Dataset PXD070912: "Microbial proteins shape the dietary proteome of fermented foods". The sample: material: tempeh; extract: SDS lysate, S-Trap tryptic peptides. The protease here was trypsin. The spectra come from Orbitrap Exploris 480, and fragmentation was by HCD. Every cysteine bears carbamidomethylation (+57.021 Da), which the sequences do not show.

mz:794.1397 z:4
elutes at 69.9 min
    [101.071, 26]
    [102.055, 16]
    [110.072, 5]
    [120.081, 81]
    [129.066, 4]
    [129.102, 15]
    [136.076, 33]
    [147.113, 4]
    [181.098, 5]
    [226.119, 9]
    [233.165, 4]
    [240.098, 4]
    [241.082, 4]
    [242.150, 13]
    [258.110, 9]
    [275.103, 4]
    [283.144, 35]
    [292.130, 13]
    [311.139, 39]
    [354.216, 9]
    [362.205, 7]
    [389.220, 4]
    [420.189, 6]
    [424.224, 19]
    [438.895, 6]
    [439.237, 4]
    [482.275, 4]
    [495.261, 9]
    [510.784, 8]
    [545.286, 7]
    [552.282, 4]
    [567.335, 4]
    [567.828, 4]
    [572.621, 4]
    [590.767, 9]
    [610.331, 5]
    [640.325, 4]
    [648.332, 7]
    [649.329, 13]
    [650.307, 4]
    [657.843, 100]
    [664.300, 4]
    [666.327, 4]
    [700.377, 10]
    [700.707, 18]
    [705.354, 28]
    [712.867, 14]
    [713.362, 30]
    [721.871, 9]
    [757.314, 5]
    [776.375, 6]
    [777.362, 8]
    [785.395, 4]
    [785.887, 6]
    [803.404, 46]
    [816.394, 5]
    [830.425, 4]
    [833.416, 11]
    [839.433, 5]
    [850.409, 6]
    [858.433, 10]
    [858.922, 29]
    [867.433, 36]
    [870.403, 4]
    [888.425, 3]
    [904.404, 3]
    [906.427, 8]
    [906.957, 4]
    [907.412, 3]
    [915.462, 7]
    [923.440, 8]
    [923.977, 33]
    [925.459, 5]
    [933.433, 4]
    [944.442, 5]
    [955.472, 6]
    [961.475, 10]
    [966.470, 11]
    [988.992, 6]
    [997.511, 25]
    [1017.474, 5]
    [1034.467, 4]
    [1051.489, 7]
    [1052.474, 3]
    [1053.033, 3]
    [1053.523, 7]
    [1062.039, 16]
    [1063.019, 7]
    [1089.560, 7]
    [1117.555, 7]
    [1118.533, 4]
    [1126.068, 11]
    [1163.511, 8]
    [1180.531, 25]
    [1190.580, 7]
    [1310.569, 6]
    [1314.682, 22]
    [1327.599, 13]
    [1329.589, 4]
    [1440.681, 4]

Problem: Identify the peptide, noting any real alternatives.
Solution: FYLAGNQEQEFLQYQPQKQQGGTQSQK, high

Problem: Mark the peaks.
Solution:
| m/z | ion |
|---|---|
| 101.071 | Q immonium |
| 102.055 | E immonium |
| 120.081 | F immonium |
| 129.066 | internal AG |
| 129.102 | y(1)-H2O+ |
| 136.076 | Y immonium |
| 147.113 | y(1)+ |
| 226.119 | internal QP |
| 240.098 | internal QE-H2O |
| 242.150 | internal LQ |
| 258.110 | internal QE |
| 283.144 | a(2)+ |
| 292.130 | internal QY |
| 311.139 | b(2)+ |
| 354.216 | internal PQK |
| 362.205 | y(3)+ |
| 389.220 | internal FLQ |
| 420.189 | internal QYQ |
| 424.224 | b(3)+ |
| 438.895 | y(12)+++ |
| 482.275 | internal QPQK |
| 495.261 | b(4)+ |
| 545.286 | y(10)++ |
| 552.282 | b(5)+ |
| 610.331 | internal PQKQQ |
| 648.332 | y(6)+ |
| 649.329 | y(12)-NH3++ |
| 657.843 | y(12)++ |
| 666.327 | b(6)+ |
| 705.354 | y(7)+ |
| 712.867 | y(13)-H2O++ |
| 713.362 | y(13)-NH3++ |
| 721.871 | y(13)++ |
| 776.375 | b(7)-H2O+ |
| 777.362 | b(7)-NH3+ |
| 803.404 | y(14)++ |
| 816.394 | y(8)-NH3+ |
| 833.416 | y(8)+ |
| 858.433 | y(15)-H2O++ |
| 858.922 | y(15)-NH3++ |
| 867.433 | y(15)++ |
| 915.462 | y(16)-NH3++ |
| 923.977 | y(16)++ |
| 944.442 | y(9)-NH3+ |
| 961.475 | y(9)+ |
| 988.992 | y(17)-NH3++ |
| 997.511 | y(17)++ |
| 1034.467 | b(9)-NH3+ |
| 1051.489 | b(9)+ |
| 1053.033 | y(18)-H2O++ |
| 1053.523 | y(18)-NH3++ |
| 1062.039 | y(18)++ |
| 1089.560 | y(10)+ |
| 1117.555 | y(19)-NH3++ |
| 1126.068 | y(19)++ |
| 1163.511 | b(10)-NH3+ |
| 1180.531 | b(10)+ |
| 1190.580 | y(20)++ |
| 1310.569 | b(11)-NH3+ |
| 1314.682 | y(12)+ |
| 1327.599 | b(11)+ |
| 1440.681 | b(12)+ |